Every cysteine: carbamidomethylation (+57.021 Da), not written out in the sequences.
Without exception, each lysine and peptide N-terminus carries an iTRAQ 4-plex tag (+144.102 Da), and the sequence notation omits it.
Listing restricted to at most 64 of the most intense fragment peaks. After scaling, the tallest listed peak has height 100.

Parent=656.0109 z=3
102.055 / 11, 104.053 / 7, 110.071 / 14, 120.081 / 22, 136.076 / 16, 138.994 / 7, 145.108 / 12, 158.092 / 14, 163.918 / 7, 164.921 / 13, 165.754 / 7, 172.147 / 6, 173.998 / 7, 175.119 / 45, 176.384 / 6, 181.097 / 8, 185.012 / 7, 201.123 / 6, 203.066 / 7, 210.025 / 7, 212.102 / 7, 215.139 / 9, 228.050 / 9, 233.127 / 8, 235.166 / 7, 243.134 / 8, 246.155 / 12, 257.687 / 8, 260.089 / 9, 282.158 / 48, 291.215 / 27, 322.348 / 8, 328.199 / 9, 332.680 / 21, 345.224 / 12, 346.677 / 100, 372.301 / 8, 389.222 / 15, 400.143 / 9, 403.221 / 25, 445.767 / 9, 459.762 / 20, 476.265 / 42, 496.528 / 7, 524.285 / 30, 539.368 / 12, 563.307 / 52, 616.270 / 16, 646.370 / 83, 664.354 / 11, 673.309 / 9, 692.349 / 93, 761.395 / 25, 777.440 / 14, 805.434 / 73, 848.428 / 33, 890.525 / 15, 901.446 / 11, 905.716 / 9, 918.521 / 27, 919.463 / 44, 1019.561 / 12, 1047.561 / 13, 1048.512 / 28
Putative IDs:
1. RFDEILEASDGIMVAR: 99%
Mods: only the fixed ones; Molecular formula: C82[13C]3H140N23[15N]O27S; Precursor error: -0.1 ppm; Share of listed intensity explained: 77%; Backbone bonds with an ion: 12 of 15; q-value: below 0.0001; Observed mass: 1965.011 Da; Residues the ladder does not order: R1-D3, G11-I12
Interpreted peaks:
mz,ion
102.055,imm E
104.053,imm M
120.081,imm F
145.108,whole tag
158.092,y1-NH3
175.119,y1
203.066,SD internal
215.139,EI-CO internal
243.134,EI internal
246.155,y2
260.089,SDG internal
282.158,b3^2
328.199,y3-NH3
345.224,y3
346.677,b4^2
403.221,b5^2
459.762,b6^2
476.265,y4
524.285,b7^2
563.307,b3
646.370,y6
664.354,a4
692.349,b4
761.395,y7
777.440,a5
805.434,b5
848.428,y8
890.525,a6
901.446,y9-H2O
918.521,b6
919.463,y9
1019.561,a7
1047.561,b7
1048.512,y10

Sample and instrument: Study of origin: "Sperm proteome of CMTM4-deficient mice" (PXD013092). Organism: Mus musculus. Experimental condition: material: sperm; itraq mix: Cmtm4 knockout and wild type. Proteins were cut into peptides with trypsin. Recorded on Q Exactive.